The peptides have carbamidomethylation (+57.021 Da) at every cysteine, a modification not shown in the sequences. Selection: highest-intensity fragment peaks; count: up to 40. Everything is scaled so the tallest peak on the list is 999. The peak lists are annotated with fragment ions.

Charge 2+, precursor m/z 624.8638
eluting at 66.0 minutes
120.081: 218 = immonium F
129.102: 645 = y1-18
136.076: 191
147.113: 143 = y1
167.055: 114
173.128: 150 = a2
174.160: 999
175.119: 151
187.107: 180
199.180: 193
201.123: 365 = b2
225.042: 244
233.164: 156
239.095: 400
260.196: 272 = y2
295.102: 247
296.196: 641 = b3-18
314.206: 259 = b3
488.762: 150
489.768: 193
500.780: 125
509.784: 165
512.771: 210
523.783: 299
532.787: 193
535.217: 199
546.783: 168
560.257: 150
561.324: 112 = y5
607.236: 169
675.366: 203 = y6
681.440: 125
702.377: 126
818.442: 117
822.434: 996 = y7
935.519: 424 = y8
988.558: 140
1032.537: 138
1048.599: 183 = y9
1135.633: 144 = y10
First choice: LSLIFNSVDIK [very strong]
PTMs: none
Chemical formula: C58H97N13O17
Precursor mass error: +0.4 ppm
Bonds covered: 8 of 10
Neutral mass: 1247.713 Da

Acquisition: Protease used: trypsin. Acquisition was done on Q Exactive HF.